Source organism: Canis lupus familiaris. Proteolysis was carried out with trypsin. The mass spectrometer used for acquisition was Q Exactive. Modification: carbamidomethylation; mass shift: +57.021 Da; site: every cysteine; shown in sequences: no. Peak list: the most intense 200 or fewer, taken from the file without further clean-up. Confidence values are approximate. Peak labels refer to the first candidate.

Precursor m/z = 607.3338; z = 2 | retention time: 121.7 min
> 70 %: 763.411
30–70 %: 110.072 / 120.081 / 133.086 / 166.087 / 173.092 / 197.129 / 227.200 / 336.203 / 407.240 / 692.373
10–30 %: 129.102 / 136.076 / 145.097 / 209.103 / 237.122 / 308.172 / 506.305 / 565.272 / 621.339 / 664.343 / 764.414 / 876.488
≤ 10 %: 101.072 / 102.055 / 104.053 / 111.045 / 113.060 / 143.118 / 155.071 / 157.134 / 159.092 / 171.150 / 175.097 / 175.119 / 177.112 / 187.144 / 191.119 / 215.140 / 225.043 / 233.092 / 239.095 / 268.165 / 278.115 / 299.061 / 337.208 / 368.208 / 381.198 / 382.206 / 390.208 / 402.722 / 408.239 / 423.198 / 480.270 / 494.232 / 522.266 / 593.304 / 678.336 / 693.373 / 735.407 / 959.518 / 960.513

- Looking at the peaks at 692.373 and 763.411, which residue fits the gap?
  The match is alanine (A): gap 71.038, residue mass 71.037.

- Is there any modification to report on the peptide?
  None to report.

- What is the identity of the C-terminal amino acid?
  Phenylalanine (F).

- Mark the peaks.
  y1 +F 166.09, y2 +A 237.12, b3 +VVH 336.20, b4 +A 407.24, b5 +V 506.31, b6 +D 621.34, b7 +A 692.37, b8 +A 763.41, b8++ 382.21, b9 +L 876.49, b10-H2O 959.52, b10-H2O++ 480.27, a2 171.15, internal-TA-CO 145.10, internal-TA 173.09, internal-LT-CO 187.14, internal-LT-H2O 197.13, internal-HA 209.10, internal-LT 215.14, internal-VHA 308.17, internal-HAVD 423.20, immonium H 110.07, immonium F 120.08, b3 isotope 337.21, b7 isotope 693.37, b8 isotope 764.41, b10-H2O isotope 960.51

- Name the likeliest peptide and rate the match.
  #1 VVHAVDAALTAF 0.99

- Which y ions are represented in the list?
  y1 and y2.

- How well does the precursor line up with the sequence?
  The computed m/z is 607.3324; the error is therefore +2.3 ppm.

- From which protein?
  Alpha-2-HS-glycoprotein (AHSG, A0A8C0P2U0), residues 160 to 171.